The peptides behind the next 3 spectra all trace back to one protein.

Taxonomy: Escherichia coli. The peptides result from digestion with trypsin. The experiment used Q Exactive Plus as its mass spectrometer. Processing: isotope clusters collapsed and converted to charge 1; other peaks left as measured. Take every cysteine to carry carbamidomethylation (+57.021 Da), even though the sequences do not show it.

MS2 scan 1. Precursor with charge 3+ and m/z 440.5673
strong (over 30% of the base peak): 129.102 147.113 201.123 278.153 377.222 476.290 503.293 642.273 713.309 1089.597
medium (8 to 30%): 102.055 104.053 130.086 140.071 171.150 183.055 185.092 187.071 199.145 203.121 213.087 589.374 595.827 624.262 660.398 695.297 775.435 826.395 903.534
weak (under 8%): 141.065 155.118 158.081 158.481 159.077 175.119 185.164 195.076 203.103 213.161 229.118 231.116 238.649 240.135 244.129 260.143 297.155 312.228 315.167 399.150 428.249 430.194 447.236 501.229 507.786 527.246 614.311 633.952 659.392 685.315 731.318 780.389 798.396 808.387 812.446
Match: ETGEKDALVVMK
Confidence: confident
Identified fragments: 147.11 = y_1 +K; 278.15 = y_2 +M; 377.22 = y_3 +V; 476.29 = y_4 +V; 238.65 = y_4^2; 589.37 = y_5 +L; 775.44 = y_7 +DA; 903.53 = y_8 +K; 1089.60 = y_10 +GE; 595.83 = y_11^2 +T; 731.32 = b_7; 129.10 = y_1-18; 130.09 = y_1-17; 260.14 = y_2-18; 507.79 = y_9-18^2; 213.09 = b_2-18; 399.15 = b_4-18; 527.25 = b_5-18; 642.27 = b_6-18; 713.31 = b_7-18; 826.40 = b_8-18; 102.06 = a_1; 203.10 = a_2; 141.07 = int(TG-18); 159.08 = int(TG); 171.15 = int(VV-28); 185.16 = int(LV-28); 187.07 = int(GE); 199.15 = int(VV); 203.12 = int(VM-28); 213.16 = int(LV); 231.12 = int(VM); 244.13 = int(KD); 297.16 = int(GEK-18); 312.23 = int(LVV); 315.17 = int(GEK); 428.25 = int(KDAL); 430.19 = int(GEKD); 104.05 = Imm-M

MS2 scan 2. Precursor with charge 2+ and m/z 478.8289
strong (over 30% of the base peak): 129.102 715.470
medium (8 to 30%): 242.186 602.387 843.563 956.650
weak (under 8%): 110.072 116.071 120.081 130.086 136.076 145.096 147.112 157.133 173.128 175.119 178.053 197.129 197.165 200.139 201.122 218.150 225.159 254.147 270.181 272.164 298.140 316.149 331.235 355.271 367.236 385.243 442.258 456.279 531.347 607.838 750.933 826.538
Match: LKLASILAK
Confidence: confident
Identified fragments: 147.11 = y_1 +K; 218.15 = y_2 +A; 331.24 = y_3 +L; 531.35 = y_5 +SI; 602.39 = y_6 +A; 715.47 = y_7 +L; 843.56 = y_8 +K; 242.19 = b_2 +LK; 355.27 = b_3 +L; 129.10 = y_1-18; 130.09 = y_1-17; 200.14 = y_2-18; 201.12 = y_2-17; 826.54 = y_8-17; 225.16 = b_2-17; 956.65 = parent; 385.24 = int(LASI)

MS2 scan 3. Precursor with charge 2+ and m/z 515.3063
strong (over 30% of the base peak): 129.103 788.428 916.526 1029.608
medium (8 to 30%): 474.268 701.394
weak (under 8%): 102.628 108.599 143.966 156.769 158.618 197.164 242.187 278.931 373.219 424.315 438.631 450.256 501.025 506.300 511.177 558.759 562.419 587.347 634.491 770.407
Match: IKSNITPTR
Confidence: confident
Identified fragments: 373.22 = y_3 +PTR; 474.27 = y_4 +T; 587.35 = y_5 +I; 701.39 = y_6 +N; 788.43 = y_7 +S; 916.53 = y_8 +K; 242.19 = b_2 +IK; 450.26 = y_8-17^2; 506.30 = parent-18^2; 1029.61 = parent

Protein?
Acetyl-coenzyme A carboxylase carboxyl transferase subunit beta (accD, P0A9Q6).

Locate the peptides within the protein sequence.
IKSNITPTR (7-15), ETGEKDALVVMK (101-112), LKLASILAK (268-276).

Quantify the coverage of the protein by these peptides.
The sequence coverage is 30 of 304 residues, equal to 10%.